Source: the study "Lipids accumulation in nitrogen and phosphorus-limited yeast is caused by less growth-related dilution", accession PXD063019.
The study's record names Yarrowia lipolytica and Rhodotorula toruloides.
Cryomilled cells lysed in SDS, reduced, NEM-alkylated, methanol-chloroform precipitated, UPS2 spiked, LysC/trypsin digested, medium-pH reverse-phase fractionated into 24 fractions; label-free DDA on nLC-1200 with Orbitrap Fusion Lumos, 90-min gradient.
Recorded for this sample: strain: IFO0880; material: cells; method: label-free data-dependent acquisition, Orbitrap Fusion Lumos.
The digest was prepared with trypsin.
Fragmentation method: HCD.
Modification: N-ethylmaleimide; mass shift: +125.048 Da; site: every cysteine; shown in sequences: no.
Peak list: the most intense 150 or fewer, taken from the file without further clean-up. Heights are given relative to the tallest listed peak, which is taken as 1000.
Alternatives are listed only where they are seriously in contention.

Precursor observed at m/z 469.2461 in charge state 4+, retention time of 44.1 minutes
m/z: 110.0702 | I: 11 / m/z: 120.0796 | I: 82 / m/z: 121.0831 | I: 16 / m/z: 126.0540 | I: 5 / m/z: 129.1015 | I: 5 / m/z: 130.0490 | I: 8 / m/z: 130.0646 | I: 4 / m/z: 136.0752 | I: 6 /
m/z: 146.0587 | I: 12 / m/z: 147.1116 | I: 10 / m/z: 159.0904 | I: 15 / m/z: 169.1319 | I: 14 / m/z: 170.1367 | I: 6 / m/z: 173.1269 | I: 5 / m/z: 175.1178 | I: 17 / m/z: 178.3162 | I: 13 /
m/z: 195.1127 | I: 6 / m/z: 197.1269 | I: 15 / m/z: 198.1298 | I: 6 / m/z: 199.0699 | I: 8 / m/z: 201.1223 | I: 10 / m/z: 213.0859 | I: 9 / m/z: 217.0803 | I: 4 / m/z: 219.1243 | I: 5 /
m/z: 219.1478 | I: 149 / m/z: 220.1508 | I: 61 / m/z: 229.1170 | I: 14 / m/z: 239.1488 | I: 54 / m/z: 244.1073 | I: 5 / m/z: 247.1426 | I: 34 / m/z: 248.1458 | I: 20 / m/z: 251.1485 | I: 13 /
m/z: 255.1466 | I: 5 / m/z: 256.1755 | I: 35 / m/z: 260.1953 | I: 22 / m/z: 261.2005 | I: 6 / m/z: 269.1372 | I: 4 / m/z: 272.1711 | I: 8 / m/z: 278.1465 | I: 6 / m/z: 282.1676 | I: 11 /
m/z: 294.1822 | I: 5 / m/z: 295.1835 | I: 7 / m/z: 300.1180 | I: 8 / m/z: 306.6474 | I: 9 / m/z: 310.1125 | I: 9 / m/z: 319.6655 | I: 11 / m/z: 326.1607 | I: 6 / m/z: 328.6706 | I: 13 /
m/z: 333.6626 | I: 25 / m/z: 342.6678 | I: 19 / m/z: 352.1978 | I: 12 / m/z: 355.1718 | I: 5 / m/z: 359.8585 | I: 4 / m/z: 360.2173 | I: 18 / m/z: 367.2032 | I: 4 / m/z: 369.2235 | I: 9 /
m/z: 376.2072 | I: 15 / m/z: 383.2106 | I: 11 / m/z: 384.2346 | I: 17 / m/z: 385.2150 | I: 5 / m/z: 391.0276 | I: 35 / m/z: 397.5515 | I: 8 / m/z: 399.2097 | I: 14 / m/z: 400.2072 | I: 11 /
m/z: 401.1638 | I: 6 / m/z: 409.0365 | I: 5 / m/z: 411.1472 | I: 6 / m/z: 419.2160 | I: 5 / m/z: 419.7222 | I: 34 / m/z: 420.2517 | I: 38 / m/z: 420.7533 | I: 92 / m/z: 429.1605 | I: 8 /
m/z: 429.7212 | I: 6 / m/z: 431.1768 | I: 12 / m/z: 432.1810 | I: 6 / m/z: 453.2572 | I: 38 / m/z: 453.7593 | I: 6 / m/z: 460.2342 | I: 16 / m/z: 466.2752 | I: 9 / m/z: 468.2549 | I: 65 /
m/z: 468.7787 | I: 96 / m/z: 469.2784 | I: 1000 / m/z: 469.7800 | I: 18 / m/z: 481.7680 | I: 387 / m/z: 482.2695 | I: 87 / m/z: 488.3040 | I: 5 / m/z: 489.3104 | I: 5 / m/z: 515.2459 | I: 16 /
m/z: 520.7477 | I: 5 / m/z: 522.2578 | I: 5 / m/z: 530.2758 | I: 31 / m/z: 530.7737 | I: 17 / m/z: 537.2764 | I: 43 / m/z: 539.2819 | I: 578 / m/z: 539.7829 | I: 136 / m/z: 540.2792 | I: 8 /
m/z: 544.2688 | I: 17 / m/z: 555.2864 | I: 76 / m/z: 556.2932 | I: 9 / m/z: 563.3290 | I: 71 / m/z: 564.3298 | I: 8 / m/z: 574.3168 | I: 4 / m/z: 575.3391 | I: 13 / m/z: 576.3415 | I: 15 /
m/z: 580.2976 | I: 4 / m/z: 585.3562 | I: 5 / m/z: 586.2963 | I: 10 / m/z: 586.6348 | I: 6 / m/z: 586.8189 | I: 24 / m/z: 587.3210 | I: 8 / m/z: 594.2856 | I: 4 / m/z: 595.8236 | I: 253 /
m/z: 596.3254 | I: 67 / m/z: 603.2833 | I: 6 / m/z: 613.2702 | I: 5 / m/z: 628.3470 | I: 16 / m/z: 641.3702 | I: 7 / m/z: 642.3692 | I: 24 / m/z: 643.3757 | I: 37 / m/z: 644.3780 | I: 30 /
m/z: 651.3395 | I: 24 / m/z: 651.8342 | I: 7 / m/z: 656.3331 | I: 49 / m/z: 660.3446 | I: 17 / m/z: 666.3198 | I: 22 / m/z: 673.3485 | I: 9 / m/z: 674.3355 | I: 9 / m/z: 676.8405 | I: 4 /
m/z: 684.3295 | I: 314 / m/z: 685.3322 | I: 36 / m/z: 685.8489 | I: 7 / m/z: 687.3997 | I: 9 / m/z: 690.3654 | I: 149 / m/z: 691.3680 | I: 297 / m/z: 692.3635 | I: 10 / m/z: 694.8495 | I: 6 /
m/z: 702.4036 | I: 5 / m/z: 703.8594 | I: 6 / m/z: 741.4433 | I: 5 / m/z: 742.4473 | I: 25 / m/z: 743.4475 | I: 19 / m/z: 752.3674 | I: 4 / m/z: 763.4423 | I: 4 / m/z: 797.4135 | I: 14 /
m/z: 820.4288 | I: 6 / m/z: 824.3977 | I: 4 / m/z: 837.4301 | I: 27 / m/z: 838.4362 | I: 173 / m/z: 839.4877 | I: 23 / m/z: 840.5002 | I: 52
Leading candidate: VRPDSELDGWRPPPPR (prob. 0.99)
Modified residues: none
Share of listed intensity explained: 47%
Measured neutral mass: 1872.955 Da
Stretches of unproven order: V1-R2, P3-D4
Peak labels:
ion	m/z
y1	175.1178
y2	272.1711
y3	369.2235
y4	466.2752
y5	563.3290
y5²⁺	282.1676
y6²⁺	360.2173
y7²⁺	453.2572
y8²⁺	481.7680
y9²⁺	539.2819
y9³⁺	359.8585
y10²⁺	595.8236
y10³⁺	397.5515
y11²⁺	660.3446
y12²⁺	703.8594
b2	256.1755
b5	555.2864
b5²⁺	278.1465
b6	684.3295
b6²⁺	342.6678
b7	797.4135
b7²⁺	399.2097
y2-NH3	255.1466
y3-NH3	352.1978
y6-NH3	702.4036
y9-H2O²⁺	530.2758
y10-H2O²⁺	586.8189
y11-H2O²⁺	651.3395
y12-H2O²⁺	694.8495
y13-H2O²⁺	752.3674
b2-NH3	239.1488
b2-NH3²⁺	120.0796
b5-H2O	537.2764
b6-H2O	666.3198
b6-H2O²⁺	333.6626
a6	656.3331
PP internal	195.1127
SE-H2O internal	199.0699
LD-CO internal	201.1223
PD internal	213.0859
SE internal	217.0803
LD internal	229.1170
GW internal	244.1073
PDS internal	300.1180
GWR internal	400.2072
PDSE internal	429.1605
imm W	159.0904
y7²⁺ 13C	453.7593
y8²⁺ 13C	482.2695
y9-H2O²⁺ 13C	530.7737
y9²⁺ 13C	539.7829
b5 13C	556.2932
y5 13C	564.3298
y10-H2O²⁺ 13C	587.3210
y10²⁺ 13C	596.3254
b6 13C	685.3322